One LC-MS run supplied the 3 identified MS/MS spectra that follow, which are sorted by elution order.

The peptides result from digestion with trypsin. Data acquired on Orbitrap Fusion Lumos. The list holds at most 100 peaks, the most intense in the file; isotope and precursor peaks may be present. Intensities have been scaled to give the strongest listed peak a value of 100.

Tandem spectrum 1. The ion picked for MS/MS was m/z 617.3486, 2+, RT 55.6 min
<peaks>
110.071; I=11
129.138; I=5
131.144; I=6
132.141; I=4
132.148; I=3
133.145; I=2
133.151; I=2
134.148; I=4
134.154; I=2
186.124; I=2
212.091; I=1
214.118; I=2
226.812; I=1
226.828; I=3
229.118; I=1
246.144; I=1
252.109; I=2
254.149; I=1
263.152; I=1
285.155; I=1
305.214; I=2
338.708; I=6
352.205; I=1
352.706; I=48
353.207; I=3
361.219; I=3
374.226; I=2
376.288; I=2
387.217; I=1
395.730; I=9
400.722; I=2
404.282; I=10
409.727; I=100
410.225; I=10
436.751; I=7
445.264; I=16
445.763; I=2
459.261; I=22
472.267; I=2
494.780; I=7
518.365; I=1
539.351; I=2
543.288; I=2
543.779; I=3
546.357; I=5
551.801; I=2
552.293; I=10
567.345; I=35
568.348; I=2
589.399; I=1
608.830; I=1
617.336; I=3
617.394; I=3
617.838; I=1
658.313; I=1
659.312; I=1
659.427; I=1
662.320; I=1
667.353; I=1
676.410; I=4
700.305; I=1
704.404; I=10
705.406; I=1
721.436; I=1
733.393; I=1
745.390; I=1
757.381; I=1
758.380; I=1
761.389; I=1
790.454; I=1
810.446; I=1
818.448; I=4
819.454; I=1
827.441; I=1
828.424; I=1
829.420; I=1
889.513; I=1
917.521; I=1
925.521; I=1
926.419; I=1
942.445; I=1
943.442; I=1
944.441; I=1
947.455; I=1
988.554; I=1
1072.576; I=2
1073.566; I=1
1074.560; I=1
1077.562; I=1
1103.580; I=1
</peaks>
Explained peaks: {"110.071": "H immonium", "129.138": "reporter ion", "131.144": "reporter ion", "132.141": "reporter ion", "132.148": "reporter ion", "133.145": "reporter ion", "133.151": "reporter ion", "134.148": "reporter ion", "134.154": "reporter ion", "186.124": "int. NV-CO", "214.118": "int. NV", "229.118": "y2-NH3", "246.144": "y2", "252.109": "int. HN", "285.155": "int. NVA", "305.214": "tag ion", "376.288": "a1", "400.722": "b4-H2O(2+)", "404.282": "b1", "409.727": "b4(2+)", "410.225": "b4(2+) isotope", "459.261": "b5(2+)", "494.780": "b6(2+)", "539.351": "a2", "543.288": "b7-NH3(2+)", "551.801": "b7(2+)", "567.345": "b2", "568.348": "b2 isotope", "608.830": "parent-NH3(2+)", "667.353": "y6", "676.410": "a3", "704.404": "b3", "705.406": "b3 isotope", "790.454": "a4", "818.448": "b4", "819.454": "b4 isotope", "917.521": "b5", "988.554": "b6"}
Proposed peptide: (tmtpro)-VYHNVANL [secure]
Mass error: -0.9 ppm

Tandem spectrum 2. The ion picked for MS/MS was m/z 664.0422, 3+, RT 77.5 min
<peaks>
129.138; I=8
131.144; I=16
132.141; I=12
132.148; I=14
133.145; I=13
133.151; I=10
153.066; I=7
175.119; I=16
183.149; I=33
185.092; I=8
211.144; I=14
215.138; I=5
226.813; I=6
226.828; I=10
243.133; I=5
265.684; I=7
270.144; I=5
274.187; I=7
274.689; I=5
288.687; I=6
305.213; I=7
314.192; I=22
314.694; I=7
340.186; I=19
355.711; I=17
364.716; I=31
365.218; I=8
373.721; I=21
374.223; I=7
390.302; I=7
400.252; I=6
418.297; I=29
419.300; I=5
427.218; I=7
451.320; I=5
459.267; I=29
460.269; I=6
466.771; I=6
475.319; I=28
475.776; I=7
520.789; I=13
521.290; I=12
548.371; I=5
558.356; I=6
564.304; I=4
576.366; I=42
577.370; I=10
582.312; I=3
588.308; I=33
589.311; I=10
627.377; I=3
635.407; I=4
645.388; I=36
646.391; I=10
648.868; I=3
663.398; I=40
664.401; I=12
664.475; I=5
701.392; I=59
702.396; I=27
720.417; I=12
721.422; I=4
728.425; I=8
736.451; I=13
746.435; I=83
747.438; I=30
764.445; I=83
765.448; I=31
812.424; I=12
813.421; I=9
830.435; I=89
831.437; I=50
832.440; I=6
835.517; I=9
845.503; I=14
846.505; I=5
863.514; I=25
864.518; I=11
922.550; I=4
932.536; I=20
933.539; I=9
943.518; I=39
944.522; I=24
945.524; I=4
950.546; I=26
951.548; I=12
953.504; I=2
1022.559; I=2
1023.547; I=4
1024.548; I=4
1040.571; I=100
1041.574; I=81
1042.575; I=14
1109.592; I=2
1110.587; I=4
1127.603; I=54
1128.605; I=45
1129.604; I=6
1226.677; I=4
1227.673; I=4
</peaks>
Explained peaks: {"129.138": "reporter ion", "131.144": "reporter ion", "132.141": "reporter ion", "132.148": "reporter ion", "133.145": "reporter ion", "133.151": "reporter ion", "175.119": "y1", "183.149": "int. PI-CO", "185.092": "int. SP", "211.144": "int. PI", "215.138": "int. IE-CO", "243.133": "int. IE", "274.187": "y2", "305.213": "tag ion", "340.186": "int. PIE", "390.302": "a1", "418.297": "b1", "419.300": "b1 isotope", "427.218": "int. SPIE", "459.267": "y4", "460.269": "y4 isotope", "475.319": "b2", "520.789": "y9(2+)", "521.290": "y9(2+) isotope", "548.371": "a3", "558.356": "b3-H2O", "564.304": "y10(2+)", "576.366": "b3", "577.370": "b3 isotope", "582.312": "int. PIELE", "588.308": "y5", "589.311": "y5 isotope", "645.388": "b4-H2O", "646.391": "b4-H2O isotope", "701.392": "y6", "702.396": "y6 isotope", "736.451": "a5", "746.435": "b5-H2O", "747.438": "b5-H2O isotope", "764.445": "b5", "765.448": "b5 isotope", "812.424": "y7-H2O", "813.421": "y7-H2O isotope", "830.435": "y7", "831.437": "y7 isotope", "832.440": "y7 2nd isotope", "835.517": "a6", "845.503": "b6-H2O", "846.505": "b6-H2O isotope", "863.514": "b6", "864.518": "b6 isotope", "922.550": "a7", "932.536": "b7-H2O", "933.539": "b7-H2O isotope", "943.518": "y8", "944.522": "y8 isotope", "945.524": "y8 2nd isotope", "950.546": "b7", "951.548": "b7 isotope", "1022.559": "y9-H2O", "1023.547": "y9-NH3", "1024.548": "y9-NH3 isotope", "1040.571": "y9", "1041.574": "y9 isotope", "1042.575": "y9 2nd isotope", "1109.592": "y10-H2O", "1127.603": "y10", "1128.605": "y10 isotope", "1129.604": "y10 2nd isotope", "1226.677": "y11", "1227.673": "y11 isotope"}
Proposed peptide: (tmtpro)-LGTSTVSPIELENAVR [secure]
Mass error: -1.0 ppm

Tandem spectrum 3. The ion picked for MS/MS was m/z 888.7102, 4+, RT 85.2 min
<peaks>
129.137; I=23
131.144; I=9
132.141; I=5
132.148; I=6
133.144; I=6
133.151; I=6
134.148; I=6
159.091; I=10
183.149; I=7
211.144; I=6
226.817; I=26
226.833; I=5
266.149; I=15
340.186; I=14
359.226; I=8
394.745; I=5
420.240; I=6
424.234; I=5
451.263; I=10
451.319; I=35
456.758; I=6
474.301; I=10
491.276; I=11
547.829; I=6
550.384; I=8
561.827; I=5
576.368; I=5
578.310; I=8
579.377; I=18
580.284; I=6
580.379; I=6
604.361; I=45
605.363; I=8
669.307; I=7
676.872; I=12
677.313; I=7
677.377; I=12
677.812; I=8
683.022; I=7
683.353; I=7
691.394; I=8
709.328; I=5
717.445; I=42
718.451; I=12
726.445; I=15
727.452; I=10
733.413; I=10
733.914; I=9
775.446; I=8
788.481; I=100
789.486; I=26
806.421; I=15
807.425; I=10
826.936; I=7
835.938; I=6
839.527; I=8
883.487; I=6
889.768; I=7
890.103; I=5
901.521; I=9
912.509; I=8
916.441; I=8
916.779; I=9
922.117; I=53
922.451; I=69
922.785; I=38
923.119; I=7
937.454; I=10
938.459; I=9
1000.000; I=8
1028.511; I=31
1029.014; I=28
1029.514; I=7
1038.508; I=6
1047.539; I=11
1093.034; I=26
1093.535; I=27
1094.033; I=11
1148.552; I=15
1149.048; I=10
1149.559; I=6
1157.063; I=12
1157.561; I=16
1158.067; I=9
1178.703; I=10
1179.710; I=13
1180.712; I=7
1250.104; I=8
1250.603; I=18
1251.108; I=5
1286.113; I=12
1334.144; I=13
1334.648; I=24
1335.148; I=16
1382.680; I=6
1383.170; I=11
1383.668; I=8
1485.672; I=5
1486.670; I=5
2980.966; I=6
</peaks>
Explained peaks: {"129.137": "reporter ion", "131.144": "reporter ion", "132.141": "reporter ion", "132.148": "reporter ion", "133.144": "reporter ion", "133.151": "reporter ion", "134.148": "reporter ion", "159.091": "W immonium", "266.149": "int. APP", "420.240": "b1", "451.263": "y8(2+)", "474.301": "y4", "491.276": "b2", "576.368": "a3", "580.284": "int. PPAWQ", "604.361": "b3", "605.363": "b3 isotope", "709.328": "int. PPAWQE", "717.445": "b4", "718.451": "b4 isotope", "788.481": "b5", "789.486": "b5 isotope", "826.936": "y15(2+)", "901.521": "y8", "922.117": "y26(3+)", "922.451": "y26(3+) isotope", "922.785": "y26(3+) 2nd isotope", "923.119": "y26(3+) 3rd isotope", "1000.000": "y19(2+)", "1028.511": "y20(2+)", "1029.014": "y20(2+) isotope", "1029.514": "y20(2+) 2nd isotope", "1093.034": "y21(2+)", "1093.535": "y21(2+) isotope", "1094.033": "y21(2+) 2nd isotope", "1148.552": "y22-NH3(2+)", "1149.048": "y22-NH3(2+) isotope", "1149.559": "y22-NH3(2+) 2nd isotope", "1157.063": "y22(2+)", "1157.561": "y22(2+) isotope", "1158.067": "y22(2+) 2nd isotope", "1250.104": "y23(2+)", "1250.603": "y23(2+) isotope", "1251.108": "y23(2+) 2nd isotope", "1334.144": "y25(2+)", "1334.648": "y25(2+) isotope", "1335.148": "y25(2+) 2nd isotope", "1382.680": "y26(2+)", "1383.170": "y26(2+) isotope", "1383.668": "y26(2+) 2nd isotope"}
Proposed peptide: (tmtpro)-DALLAPPAWQEGGSMAHLLGTDDVGRDVLSR [secure]
Mass error: -1.3 ppm
Apparently also in the isolation window: (tmtpro)-SGEIDMTNNSMPIELFQK(tmtpro) (3+), giving y1 451.319, b3 578.310, y2 579.377, b4 691.394, y3 726.445, b5 806.421, y4 839.527, b6 937.454, b7 1038.508, y7 1178.703